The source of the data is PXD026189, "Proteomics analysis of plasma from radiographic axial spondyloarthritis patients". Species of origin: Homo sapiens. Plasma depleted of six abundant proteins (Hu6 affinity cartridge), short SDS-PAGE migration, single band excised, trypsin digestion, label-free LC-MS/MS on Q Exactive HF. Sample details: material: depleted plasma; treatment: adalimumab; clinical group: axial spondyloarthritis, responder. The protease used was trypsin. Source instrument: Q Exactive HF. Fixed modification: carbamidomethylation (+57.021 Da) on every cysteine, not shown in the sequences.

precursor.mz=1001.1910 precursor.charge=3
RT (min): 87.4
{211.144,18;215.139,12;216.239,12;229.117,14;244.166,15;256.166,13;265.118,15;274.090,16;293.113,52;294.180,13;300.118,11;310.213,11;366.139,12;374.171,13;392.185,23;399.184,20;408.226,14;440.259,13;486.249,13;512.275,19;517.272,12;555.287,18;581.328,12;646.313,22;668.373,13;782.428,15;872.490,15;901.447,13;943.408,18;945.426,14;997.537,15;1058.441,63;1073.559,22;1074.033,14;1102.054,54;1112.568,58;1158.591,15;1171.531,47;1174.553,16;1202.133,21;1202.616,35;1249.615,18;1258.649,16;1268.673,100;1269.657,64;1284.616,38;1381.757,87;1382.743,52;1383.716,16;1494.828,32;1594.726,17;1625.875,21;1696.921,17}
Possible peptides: {"AALTELSLGSAYQAMILGVDSKNIFNFK": "99%"}
Mass error: -4.0 ppm; Bond coverage: 18 of 27; Order not shown by the fragments: A1-L3, T4-E5, S10-Q13, G18-V19, S21-K22, F27-K28
Fragment ions:
215.139 internal-LT
256.166 b3
294.180 y2
408.226 y3
486.249 b5
555.287 y4
581.328 b6-H2O
668.373 y5
782.428 y6
997.537 y8
1073.559 y19++
1102.054 y20++
1112.568 y9
1158.591 y21++
1202.133 y22++
1258.649 y23++
1268.673 y11
1381.757 y12
1494.828 y13
1625.875 y14
1696.921 y15